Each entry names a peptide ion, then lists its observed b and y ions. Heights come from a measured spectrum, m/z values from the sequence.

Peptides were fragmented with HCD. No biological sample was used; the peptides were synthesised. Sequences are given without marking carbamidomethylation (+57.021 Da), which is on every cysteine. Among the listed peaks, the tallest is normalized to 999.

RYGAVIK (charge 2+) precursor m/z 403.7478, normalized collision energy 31
147.11	430	y1
260.20	160	y2
377.19	20	b3
448.23	320	b4
547.30	999	b5
660.38	270	b6

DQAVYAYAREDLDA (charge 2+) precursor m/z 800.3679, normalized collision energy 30
205.08	70	y2
244.09	719	b2
315.13	999	b3
414.20	180	b4
577.26	40	b5
648.30	30	b6
718.34	70	y6
789.37	130	y7
952.44	230	y8
1023.47	380	y9
1038.50	30	b9
1186.54	809	y10
1282.57	70	b11
1285.61	190	y11
1356.64	180	y12

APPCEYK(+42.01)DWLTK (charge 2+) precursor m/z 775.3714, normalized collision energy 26
147.11	20	y1
169.10	200	b2
248.16	50	y2
266.15	20	b3
361.24	20	y3
426.18	10	b4
547.32	60	y4
555.22	20	b5
642.80	10	y9^2
662.35	30	y5
691.33	410	y10^2
718.29	20	b6
739.85	999	y11^2
832.46	30	y6
888.39	20	b7
995.52	50	y7
1003.42	30	b8
1124.56	40	y8
1189.50	10	b9
1284.59	40	y9
1302.58	20	b10
1381.65	490	y10

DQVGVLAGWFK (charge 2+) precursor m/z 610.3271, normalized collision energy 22
147.11	30	y1
244.09	999	b2
294.18	80	y2
343.16	320	b3
400.18	100	b4
480.26	30	y3
488.78	30	y9^2
499.25	130	b5
537.28	130	y4
552.81	10	y10^2
608.32	160	y5
612.34	50	b6
683.37	40	b7
721.40	290	y6
820.47	70	y7
877.49	569	y8
926.47	20	b9
976.56	340	y9

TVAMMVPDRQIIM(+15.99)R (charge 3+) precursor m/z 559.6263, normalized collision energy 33
175.12	69	y1
201.12	375	b2
272.16	125	b3
416.74	69	y6^2
522.78	97	y8^2
572.32	83	y9^2
637.84	208	y10^2
703.36	222	y11^2
730.36	14	b7
738.88	999	y12^2
788.41	28	y13^2

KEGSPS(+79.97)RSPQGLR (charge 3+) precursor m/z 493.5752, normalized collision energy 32
175.12	999	y1
258.14	318	b2
285.67	182	y5^2
345.22	227	y3
402.20	272	b4
407.24	272	y7^2
570.34	863	y5
611.29	318	y11^2
657.37	636	y6